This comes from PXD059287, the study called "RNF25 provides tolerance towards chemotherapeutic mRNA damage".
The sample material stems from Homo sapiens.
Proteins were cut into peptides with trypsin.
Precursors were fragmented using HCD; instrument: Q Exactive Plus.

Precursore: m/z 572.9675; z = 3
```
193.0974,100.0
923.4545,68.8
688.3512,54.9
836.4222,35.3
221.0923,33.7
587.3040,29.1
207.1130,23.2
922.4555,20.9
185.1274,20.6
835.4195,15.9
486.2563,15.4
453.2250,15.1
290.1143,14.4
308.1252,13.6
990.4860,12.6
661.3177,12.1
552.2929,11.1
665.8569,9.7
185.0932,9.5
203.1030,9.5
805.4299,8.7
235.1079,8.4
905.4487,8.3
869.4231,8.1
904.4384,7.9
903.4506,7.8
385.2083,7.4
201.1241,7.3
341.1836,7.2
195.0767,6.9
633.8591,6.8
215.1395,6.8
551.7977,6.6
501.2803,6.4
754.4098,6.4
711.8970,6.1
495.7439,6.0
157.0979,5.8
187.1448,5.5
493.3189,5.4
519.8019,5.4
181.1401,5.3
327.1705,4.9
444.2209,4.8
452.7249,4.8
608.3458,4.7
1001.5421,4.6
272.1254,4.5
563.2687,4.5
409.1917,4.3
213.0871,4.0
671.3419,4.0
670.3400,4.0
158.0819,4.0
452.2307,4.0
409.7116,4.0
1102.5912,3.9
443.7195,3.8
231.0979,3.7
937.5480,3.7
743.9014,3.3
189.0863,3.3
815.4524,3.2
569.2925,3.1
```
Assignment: ETGVDLTK[+4.0251]DNM[+15.9949]ALQR[+6.0201], probability 90%
Mods: a SILAC label on K8, oxidation on M11 and a heavy SILAC label on R15 | Elemental formula: C63[13C]6H115[2H]4N21O27S | Calculated monoisotopic mass: 1715.8757 Da | Mass error: +2.9 ppm | Backbone bonds with an ion: 9 of 14 | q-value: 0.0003 | Protein: Stress-70 protein, mitochondrial (HSPA9, P38646) | Location: 293-307 | Organism: Homo sapiens | Residues the ladder does not order: E1-T2, G3-V4, N10-M11, A12-Q14
Peak assignments:
mz,ion
181.1401,y1
203.1030,a2
213.0871,b2-H2O
231.0979,b2
493.3189,y4
501.2803,y8²⁺
519.8019,y9-CH4SO²⁺
551.7977,y9²⁺
608.3458,y10²⁺
633.8591,y11-CH4SO²⁺
665.8569,y11²⁺
711.8970,y13-CH4SO²⁺
743.9014,y13²⁺
754.4098,y6
805.4299,y7-CH4SO
869.4231,y7
937.5480,y8-CH4SO
1001.5421,y8
1102.5912,y9